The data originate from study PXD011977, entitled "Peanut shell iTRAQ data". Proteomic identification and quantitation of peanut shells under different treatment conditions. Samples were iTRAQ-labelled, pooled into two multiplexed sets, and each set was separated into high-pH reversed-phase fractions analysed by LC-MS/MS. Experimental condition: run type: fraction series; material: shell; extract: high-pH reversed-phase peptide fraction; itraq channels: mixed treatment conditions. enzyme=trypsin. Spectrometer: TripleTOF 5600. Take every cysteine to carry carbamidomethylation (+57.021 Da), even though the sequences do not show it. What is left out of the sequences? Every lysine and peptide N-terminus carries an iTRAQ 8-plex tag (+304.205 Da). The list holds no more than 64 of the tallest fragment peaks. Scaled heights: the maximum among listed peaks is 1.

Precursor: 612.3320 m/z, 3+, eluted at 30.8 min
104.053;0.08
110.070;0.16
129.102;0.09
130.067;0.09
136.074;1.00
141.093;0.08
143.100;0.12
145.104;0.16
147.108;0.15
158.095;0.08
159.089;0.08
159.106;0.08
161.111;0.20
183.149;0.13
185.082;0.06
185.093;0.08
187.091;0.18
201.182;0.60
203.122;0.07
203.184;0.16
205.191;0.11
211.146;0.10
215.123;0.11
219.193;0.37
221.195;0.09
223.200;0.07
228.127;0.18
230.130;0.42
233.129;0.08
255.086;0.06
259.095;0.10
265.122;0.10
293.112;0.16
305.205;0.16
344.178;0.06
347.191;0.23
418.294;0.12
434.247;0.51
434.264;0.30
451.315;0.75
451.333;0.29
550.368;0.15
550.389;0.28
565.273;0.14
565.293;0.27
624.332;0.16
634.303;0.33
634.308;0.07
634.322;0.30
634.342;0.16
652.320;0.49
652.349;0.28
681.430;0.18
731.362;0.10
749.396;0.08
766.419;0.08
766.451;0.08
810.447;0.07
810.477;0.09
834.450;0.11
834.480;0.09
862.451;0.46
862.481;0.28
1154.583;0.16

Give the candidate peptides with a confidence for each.
EMSPLYEMVK - 0.99

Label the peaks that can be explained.
136.07 Y immonium
451.32 y(1)+
434.25 b(1)+
652.32 b(3)+
862.45 b(5)+
634.32 b(3)-H2O+
550.39 y(2)+
565.29 b(2)+
681.43 y(3)+
1154.58 b(7)+
624.33 a(3)+
731.36 b(4)-H2O+
810.48 y(4)+
104.05 M immonium

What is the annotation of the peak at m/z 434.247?
m/z 434.247 is due to b(1)+, that is, the first residue (E), charge 1+.

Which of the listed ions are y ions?
y1, y2, y3 and y4.